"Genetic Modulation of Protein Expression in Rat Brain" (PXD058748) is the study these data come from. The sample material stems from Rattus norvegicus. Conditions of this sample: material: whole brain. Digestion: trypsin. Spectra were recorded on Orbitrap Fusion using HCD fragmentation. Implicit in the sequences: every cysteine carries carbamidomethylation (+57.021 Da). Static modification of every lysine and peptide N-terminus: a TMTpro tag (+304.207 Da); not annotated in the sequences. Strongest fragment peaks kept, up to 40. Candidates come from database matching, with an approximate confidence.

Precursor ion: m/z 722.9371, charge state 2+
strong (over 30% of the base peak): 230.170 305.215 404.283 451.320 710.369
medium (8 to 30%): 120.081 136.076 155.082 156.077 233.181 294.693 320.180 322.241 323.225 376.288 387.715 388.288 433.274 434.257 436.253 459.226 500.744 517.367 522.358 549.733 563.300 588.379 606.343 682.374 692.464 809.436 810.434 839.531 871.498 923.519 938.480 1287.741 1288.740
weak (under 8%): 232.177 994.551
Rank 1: VSDFGLAK
Probability: 99%
Molecular formula: C54[13C]14H111N11[15N]4O18 | Monoisotopic mass: 1443.8583 Da | Intensity explained: 44% | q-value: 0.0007 | Species: Rattus norvegicus
Ions assigned:
120.081 → immonium F
305.215 → intact tag
376.288 → a1
404.283 → b1
451.320 → y1
522.358 → y2
606.343 → b3
692.464 → y4
810.434 → b5
839.531 → y5
923.519 → b6
994.551 → b7